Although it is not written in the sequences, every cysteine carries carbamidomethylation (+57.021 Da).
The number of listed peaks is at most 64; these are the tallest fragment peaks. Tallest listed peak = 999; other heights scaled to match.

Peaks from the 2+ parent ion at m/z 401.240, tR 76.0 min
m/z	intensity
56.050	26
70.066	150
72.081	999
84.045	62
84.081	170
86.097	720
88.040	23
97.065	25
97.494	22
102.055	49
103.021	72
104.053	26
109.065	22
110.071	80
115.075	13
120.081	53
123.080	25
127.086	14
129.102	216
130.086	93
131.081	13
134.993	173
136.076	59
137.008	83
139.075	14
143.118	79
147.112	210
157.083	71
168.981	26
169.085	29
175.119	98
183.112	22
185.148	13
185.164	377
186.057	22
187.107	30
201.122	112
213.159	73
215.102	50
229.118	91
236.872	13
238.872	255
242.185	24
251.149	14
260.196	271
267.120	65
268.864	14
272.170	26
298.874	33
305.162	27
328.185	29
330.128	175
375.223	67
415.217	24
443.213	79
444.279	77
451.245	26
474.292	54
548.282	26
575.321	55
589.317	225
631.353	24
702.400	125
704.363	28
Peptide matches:
1. VLDVDIK - almost certain
Monoisotopic mass: 800.4644 Da | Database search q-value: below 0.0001 | Precursor neutral mass: 800.465 Da
Assignments: [(72.081, "immonium V"), (84.081, "immonium K-NH3"), (86.097, "immonium L/I"), (88.040, "immonium D"), (129.102, "y1-H2O"), (130.086, "y1-NH3"), (147.112, "y1"), (185.164, "a2"), (187.107, "internal-DV-CO"), (201.122, "internal-LD-CO"), (213.159, "b2"), (215.102, "internal-DV"), (229.118, "internal-LD"), (242.185, "y2-H2O"), (260.196, "y2"), (328.185, "b3"), (330.128, "internal-DVD"), (375.223, "y3"), (443.213, "internal-LDVD"), (474.292, "y4"), (589.317, "y5"), (702.400, "y6")]

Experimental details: The study covers Macaca mulatta and Rattus norvegicus. Sample details: material: dorsolateral prefrontal cortex; time: 15.5 years of age; age group: young; extract: heat-stable fraction, total lysate (unenriched). The enzyme used for digestion was trypsin. Mass spectrometer: Q Exactive.